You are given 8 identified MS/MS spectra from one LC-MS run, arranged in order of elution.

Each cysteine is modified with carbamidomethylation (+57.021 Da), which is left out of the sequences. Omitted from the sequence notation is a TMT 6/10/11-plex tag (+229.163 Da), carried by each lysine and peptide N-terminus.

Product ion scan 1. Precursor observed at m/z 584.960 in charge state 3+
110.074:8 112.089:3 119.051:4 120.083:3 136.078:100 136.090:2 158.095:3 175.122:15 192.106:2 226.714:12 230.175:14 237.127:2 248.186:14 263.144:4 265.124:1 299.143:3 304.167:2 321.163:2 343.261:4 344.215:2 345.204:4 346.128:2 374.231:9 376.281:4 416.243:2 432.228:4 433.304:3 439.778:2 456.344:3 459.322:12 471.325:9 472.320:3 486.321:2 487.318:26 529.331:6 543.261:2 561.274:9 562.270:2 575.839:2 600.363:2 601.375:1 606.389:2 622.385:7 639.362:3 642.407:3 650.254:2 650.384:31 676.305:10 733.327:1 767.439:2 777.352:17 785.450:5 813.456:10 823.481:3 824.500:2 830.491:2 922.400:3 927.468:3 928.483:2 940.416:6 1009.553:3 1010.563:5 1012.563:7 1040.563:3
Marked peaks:
y1 +R 175.122
y2 +E 304.167
y3 +Q 432.228
y4 +E 561.274
y5 +D 676.305
y6 +T 777.352
y7 +Y 940.416
b2 +SG 374.231
b3 +I 487.318
b4 +Y 650.384
b5 +Y 813.456
y1-NH3 158.095
y4-H2O 543.261
y7-H2O 922.400
a3 459.322
a4 622.385
a5 785.450
int(YT-CO) 237.127
int(YT) 265.124
int(TDE) 346.128
imm R-NH3 112.089
imm Y 136.078
whole tag 230.175
y4 M+1 562.270
Possible identities: {"SGIYYYTDEQER": "99%"}
Theoretical neutral mass: 1751.8205 Da; Intensity explained: 68%; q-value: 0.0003; Neutral mass: 1751.858 Da; Order not fixed by the main ion series: S1-G2

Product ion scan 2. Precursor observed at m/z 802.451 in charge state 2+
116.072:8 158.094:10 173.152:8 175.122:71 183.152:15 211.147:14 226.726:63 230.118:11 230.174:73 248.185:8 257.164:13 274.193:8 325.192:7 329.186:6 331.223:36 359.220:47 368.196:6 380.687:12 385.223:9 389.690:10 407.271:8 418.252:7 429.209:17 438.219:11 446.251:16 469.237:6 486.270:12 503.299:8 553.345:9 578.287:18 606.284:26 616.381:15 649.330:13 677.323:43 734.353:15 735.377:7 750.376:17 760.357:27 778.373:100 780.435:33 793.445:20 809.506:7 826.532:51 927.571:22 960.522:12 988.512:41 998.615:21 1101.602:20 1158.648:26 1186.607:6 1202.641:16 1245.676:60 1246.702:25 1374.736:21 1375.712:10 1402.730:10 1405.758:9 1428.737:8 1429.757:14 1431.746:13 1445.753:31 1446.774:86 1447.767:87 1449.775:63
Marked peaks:
y1 +R 175.122
y2 +V 274.193
y4 +TQ 503.299
y5 +L 616.381
y7 +PI 826.532
y8 +T 927.571
y9 +A 998.615
y10 +C 1158.648
y11 +S 1245.676
b1 +E 359.220
b2 +S 446.251
b3 +C 606.284
b4 +A 677.323
b5 +T 778.373
b7 +PI 988.512
b8 +L 1101.602
b9 +T 1202.641
b11 +QV 1429.757
y1-NH3 158.094
y2-NH3 257.164
y3-NH3 385.223
y4-NH3 486.270
y7-NH3 809.506
b5-H2O 760.357
a1 331.223
a2 418.252
a3 578.287
a4 649.330
a5 750.376
a7 960.522
prec-H2O^2+ 793.445
int(PI-CO) 183.152
int(PI) 211.147
int(TQ) 230.118
int(TQV) 329.186
int(PILTQ) 553.345
whole tag 230.174
Possible identities: {"ESCATPILTQVR": "99%"}
Theoretical neutral mass: 1602.8602 Da; Intensity explained: 61%; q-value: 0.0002; Neutral mass: 1602.887 Da; Order not fixed by the main ion series: P6-I7

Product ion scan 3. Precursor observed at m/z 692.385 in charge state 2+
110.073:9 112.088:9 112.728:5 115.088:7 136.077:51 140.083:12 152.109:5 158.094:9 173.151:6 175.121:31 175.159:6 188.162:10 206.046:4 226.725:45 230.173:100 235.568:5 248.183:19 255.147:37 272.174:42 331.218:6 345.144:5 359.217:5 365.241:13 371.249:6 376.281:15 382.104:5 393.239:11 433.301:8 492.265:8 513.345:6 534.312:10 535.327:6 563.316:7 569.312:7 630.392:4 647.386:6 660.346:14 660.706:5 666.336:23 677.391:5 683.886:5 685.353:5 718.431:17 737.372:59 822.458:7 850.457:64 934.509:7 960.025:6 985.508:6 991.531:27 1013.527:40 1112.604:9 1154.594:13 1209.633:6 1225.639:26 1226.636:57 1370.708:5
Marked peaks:
y1 +R 175.121
y2 +P 272.174
y3 +V 371.249
y4 +Y 534.312
y5 +I 647.386
y6 +A 718.431
y8 +SE 934.509
y9 +G 991.531
b1 +Y 393.239
b4 +GSE 666.336
b5 +A 737.372
b6 +I 850.457
b7 +Y 1013.527
b8 +V 1112.604
b9 +P 1209.633
y1-NH3 158.094
y2-NH3 255.147
a1 365.241
a6 822.458
int(GSEA) 345.144
imm R-NH3 112.088
imm Y 136.077
whole tag 230.173
Possible identities: {"YGSEAIYVPR": "99%"}
Theoretical neutral mass: 1382.7397 Da; Intensity explained: 62%; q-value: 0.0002; Neutral mass: 1382.755 Da; Order not fixed by the main ion series: S3-E4

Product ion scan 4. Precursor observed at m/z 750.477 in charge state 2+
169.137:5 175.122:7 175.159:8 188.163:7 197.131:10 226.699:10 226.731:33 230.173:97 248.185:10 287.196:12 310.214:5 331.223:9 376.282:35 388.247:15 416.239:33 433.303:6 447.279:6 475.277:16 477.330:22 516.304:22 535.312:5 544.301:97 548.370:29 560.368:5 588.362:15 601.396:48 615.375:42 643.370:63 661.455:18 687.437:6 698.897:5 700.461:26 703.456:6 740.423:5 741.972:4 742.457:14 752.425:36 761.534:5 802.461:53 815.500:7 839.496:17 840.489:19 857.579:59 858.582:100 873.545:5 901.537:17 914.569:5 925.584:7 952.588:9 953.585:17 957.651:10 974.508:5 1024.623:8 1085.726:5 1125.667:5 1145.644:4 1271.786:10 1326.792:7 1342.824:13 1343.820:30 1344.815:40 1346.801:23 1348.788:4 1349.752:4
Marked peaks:
y1 +K 376.282
y2 +T 477.330
y3 +A 548.370
y4 +I 661.455
y6 +PV 857.579
b1 +G 287.196
b2 +E 416.239
b3 +Q 544.301
b4 +V 643.370
b5 +P 740.423
b6 +V 839.496
b7 +I 952.588
a2 388.247
a3 516.304
a4 615.375
int(PVI) 310.214
whole tag 230.173
Possible identities: {"GEQVPVIATK": "99%"}
Theoretical neutral mass: 1498.9125 Da; Intensity explained: 45%; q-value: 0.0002; Neutral mass: 1498.939 Da; Order not fixed by the main ion series: none
Probable second peptide in the scan: TGSIVDVPAGK (2+, m/z 751.46): y2 433.303, b3 475.277, b4 588.362, y4 601.396, b5 687.437, y5 700.461, b6 802.461, y6 815.500, b7 901.537, y7 914.569

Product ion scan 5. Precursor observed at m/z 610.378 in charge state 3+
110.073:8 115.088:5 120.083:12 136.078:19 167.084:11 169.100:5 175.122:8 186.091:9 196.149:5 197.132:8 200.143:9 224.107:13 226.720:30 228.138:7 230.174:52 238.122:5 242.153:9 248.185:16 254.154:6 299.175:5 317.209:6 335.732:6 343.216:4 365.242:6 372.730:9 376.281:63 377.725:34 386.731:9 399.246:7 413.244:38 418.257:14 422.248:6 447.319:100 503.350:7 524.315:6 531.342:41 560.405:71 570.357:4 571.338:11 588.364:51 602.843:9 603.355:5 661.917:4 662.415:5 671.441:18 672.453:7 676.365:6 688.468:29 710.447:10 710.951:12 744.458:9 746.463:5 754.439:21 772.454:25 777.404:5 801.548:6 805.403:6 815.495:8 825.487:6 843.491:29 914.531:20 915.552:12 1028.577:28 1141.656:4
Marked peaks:
y1 +K 376.281
y2 +A 447.319
y3 +L 560.405
y4 +Q 688.468
y5 +L 801.548
b1 +S 317.209
b2 +T 418.257
b3 +L 531.342
b4 +G 588.364
b6 +PS 772.454
b7 +A 843.491
b8 +A 914.531
b9 +N 1028.577
b10 +L 1141.656
y4-NH3 671.441
b4-H2O 570.357
b6-H2O 754.439
b7-H2O 825.487
a3 503.350
a6 744.458
a7 815.495
int(AN) 186.091
int(NL-CO) 200.143
int(NL) 228.138
int(LQ) 242.153
int(ANL) 299.175
whole tag 230.174
y4-NH3 M+1 672.453
Possible identities: {"STLGPSAANLQLAK": "99%"}
Theoretical neutral mass: 1828.0824 Da; Intensity explained: 64%; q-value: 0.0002; Neutral mass: 1828.112 Da; Order not fixed by the main ion series: P5-S6

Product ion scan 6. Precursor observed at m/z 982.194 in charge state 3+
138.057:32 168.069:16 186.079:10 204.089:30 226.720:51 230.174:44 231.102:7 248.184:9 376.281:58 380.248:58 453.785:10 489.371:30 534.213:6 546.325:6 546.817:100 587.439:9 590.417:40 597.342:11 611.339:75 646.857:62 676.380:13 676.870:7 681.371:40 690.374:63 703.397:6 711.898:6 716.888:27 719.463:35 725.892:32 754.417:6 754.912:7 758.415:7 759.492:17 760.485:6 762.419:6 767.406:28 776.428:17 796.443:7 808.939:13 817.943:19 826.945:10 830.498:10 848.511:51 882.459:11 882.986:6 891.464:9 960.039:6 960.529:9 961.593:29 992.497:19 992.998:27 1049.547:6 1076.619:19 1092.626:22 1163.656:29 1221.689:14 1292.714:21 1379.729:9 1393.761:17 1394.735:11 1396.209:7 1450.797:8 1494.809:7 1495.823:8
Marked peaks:
y1 +K 376.281
y2 +L 489.371
y3 +T 590.417
y4 +E 719.463
y5 +E 848.511
y6 +I 961.593
y7 +D 1076.619
y8 +S 1163.656
y10 +TE 1393.761
y11 +T 1494.809
b1 +K 587.439
b3 +GD 759.492
b3^2+ 380.248
b4^2+ +F 453.785
b6 +AD 1092.626
b6^2+ 546.817
b7 +E 1221.689
b7^2+ 611.339
b8 +A 1292.714
b8^2+ 646.857
b9 +S 1379.729
b9^2+ 690.374
b10 +A 1450.797
b10^2+ 725.892
b11^2+ +T 776.428
b12^2+ +T 826.945
b13^2+ +E 891.464
b15^2+ +SD 992.497
y5-H2O 830.498
b9-H2O^2+ 681.371
b10-H2O^2+ 716.888
b11-H2O^2+ 767.406
b12-H2O^2+ 817.943
b13-H2O^2+ 882.459
int(TE) 231.102
whole tag 230.174
b3 M+1 760.485
b15^2+ M+1 992.998
y11 M+1 1495.823
Possible identities: {"KGDFADEASATTESDIEETLK": "99%"}
Theoretical neutral mass: 2943.5169 Da; Intensity explained: 79%; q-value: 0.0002; Neutral mass: 2943.560 Da; Order not fixed by the main ion series: G2-D3, A5-D6

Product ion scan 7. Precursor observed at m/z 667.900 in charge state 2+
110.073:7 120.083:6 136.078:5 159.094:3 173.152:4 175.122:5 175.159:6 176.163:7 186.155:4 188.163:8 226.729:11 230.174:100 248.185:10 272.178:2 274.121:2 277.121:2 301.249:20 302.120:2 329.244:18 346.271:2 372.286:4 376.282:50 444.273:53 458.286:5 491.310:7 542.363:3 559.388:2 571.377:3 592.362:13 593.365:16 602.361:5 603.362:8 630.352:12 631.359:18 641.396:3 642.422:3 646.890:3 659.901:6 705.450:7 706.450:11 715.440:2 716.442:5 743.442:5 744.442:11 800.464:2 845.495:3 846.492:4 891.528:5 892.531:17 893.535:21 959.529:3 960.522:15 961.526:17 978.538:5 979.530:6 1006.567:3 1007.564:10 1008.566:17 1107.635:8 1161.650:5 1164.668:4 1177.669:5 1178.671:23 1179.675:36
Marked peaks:
y1 +K 376.282
y2 +D 491.310
y3 +T 592.362
y4 +L 705.450
y5 +W 891.528
y6 +D 1006.567
b1 +V 329.244
b2 +D 444.273
b3 +W 630.352
b4 +L 743.442
a1 301.249
a3 602.361
a4 715.440
imm W 159.094
whole tag 230.174
Possible identities: {"VDWLTDK": "99%"}
Theoretical neutral mass: 1333.7647 Da; Intensity explained: 44%; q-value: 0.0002; Neutral mass: 1333.785 Da; Order not fixed by the main ion series: none

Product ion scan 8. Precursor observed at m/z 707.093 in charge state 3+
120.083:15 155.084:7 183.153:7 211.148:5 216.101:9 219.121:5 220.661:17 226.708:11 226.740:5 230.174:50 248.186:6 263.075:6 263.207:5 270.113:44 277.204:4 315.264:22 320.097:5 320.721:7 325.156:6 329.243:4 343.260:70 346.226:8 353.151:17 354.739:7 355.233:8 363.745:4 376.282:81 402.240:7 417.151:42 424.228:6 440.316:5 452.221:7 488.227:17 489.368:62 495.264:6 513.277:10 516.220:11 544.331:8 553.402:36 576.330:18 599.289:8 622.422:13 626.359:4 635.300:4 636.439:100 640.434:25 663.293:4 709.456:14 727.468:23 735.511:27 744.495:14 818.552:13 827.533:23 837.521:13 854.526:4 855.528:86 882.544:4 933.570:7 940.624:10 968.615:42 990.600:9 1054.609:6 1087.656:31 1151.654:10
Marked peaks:
y1 +K 376.282
y2 +I 489.368
y3 +F 636.439
y4 +V 735.511
y5 +M[Oxidation] 882.544
y7 +GD 1054.609
y8 +P 1151.654
y8^2+ 576.330
b1 +I 343.260
b2 +P 440.316
b3 +L 553.402
b4 +S 640.434
b5 +S 727.468
b6 +Q 855.528
b7 +L 968.615
y5-CH4SO 818.552
y6-CH4SO 933.570
y7-CH4SO 990.600
y8-CH4SO 1087.656
y8-CH4SO^2+ 544.331
b4-H2O 622.422
b5-H2O 709.456
b6-H2O 837.521
a1 315.264
a6 827.533
a7 940.624
int(PG) 155.084
int(PL-CO) 183.153
int(PL) 211.148
int(SQ) 216.101
int(DM[Oxidation]) 263.075
int(PGD) 270.113
int(GDM[Oxidation]) 320.097
int(PGDM[Oxidation]) 417.151
int(PLSSQ) 513.277
int(PGDM[Oxidation]V) 516.220
int(PLSSQL) 626.359
int(PGDM[Oxidation]VF) 663.293
imm F 120.083
whole tag 230.174
Possible identities: {"IPLSSQLPGDM[Oxidation]VFIK": "99%"}
Theoretical neutral mass: 2118.2164 Da; Intensity explained: 84%; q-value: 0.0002; Neutral mass: 2118.257 Da; Order not fixed by the main ion series: G9-D10

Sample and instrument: The biological material was derived from Arabidopsis thaliana. Sample conditions: material: whole seedlings. The digest was prepared with trypsin. Mass spectrometer: Q Exactive. Fragmentation method: HCD.